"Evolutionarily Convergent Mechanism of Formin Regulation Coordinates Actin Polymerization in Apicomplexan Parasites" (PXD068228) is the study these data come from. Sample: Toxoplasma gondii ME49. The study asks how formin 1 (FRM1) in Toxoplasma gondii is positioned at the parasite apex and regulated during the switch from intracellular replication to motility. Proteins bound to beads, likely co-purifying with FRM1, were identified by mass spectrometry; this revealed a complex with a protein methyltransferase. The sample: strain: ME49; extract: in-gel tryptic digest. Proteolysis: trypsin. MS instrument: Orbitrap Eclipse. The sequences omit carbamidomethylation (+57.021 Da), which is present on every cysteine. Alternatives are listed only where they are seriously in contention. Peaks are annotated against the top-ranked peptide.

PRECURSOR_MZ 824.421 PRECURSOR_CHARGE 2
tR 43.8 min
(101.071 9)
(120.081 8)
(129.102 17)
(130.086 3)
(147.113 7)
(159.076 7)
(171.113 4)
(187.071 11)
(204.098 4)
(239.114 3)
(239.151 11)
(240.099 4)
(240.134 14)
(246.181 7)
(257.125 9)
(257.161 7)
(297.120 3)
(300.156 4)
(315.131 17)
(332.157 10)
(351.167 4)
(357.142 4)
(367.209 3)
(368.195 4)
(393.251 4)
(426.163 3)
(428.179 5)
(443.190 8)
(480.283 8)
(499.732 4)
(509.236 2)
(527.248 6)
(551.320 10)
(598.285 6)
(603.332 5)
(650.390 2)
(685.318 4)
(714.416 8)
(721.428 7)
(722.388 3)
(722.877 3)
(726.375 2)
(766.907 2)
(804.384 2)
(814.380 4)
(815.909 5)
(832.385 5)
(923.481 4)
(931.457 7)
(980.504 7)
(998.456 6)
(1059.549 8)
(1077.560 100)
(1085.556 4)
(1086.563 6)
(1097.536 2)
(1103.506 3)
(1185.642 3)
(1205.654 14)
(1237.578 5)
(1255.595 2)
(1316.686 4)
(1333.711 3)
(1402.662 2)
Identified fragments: 147.113 [y1], 246.181 [y2], 393.251 [y3], 480.283 [y4], 551.320 [y5], 650.390 [y6], 721.428 [y7], 923.481 [y9], 980.504 [y10], 1077.560 [y11], 1205.654 [y12], 603.332 [y12++], 1333.711 [y13], 766.907 [y15++], 187.071 [b2], 315.131 [b3], 443.190 [b4], 998.456 [b10], 499.732 [b10++], 1255.595 [b13], 1402.662 [b14], 129.102 [y1-H2O], 130.086 [y1-NH3], 1059.549 [y11-H2O], 1316.686 [y13-NH3], 722.388 [y14-H2O++], 722.877 [y14-NH3++], 297.120 [b3-H2O], 426.163 [b4-NH3], 1237.578 [b13-H2O], 159.076 [a2], 815.909 [precursor-NH3++], 171.113 [internal AV], 257.125 [internal QQ], 257.161 [internal QK], 357.142 [internal PGSD], 428.179 [internal PGSDA], 527.248 [internal PGSDAV], 101.071 [immonium Q], 120.081 [immonium F]
Call: DAQQKPGSDAVASFVK (prob. 99%)
Mods: none | Chemical formula: C71H114N20O25 | Calculated monoisotopic mass: 1646.8264 Da | Explained intensity: 74% | Protein: RNA helicase-1 (TGME49_210370, A0A125YV61) | Observed mass: 1646.827 Da | Order not fixed by the main ion series: S8-D9